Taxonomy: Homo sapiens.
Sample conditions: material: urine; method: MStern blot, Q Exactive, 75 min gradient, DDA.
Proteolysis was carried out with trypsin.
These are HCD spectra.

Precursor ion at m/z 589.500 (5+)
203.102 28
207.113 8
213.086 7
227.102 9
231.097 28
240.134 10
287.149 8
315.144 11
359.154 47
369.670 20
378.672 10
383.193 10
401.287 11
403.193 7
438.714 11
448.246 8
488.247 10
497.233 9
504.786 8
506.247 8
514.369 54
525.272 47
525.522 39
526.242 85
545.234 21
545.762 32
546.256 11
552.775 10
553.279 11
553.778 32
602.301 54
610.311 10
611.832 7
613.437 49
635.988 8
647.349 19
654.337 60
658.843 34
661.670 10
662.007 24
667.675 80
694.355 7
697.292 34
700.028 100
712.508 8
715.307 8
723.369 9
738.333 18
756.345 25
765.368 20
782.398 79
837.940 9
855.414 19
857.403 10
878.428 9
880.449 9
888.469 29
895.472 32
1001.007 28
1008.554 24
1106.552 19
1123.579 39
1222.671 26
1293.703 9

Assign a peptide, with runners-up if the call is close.
TEQWSTLPPETKDHAVDLIQKGYMR (confidence 0.99)

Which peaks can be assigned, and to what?
700.03 (y18^3+); 526.24 (y4); 667.68 (y17^3+); 782.40 (y6); 654.34 (y5); 359.15 (b3); 1123.58 (y9); 895.47 (y7); 553.78 (y9-NH3^2+); 1001.01 (y17^2+); 231.10 (b2); 203.10 (a2); 1222.67 (y10); 1008.55 (y8); 545.23 (b4); 765.37 (y6-NH3); 647.35 (y11^2+); 1106.55 (y9-NH3); 315.14 (int(QW)); 488.25 (int(WSTL)); 383.19 (y6-NH3^2+); 227.10 (int(PE)); 1293.70 (y11); 715.31 (b6-H2O); 448.25 (y7^2+); 504.79 (y8^2+); 287.15 (int(QW-CO)); 213.09 (b2-H2O); 611.83 (y10^2+)

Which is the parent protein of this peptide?
Complement C4-A (C4A, P0C0L4), residues 1031 to 1055 (shared; other genes: 1).

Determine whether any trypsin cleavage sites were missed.
Count: 2. Location: after K12 and K21.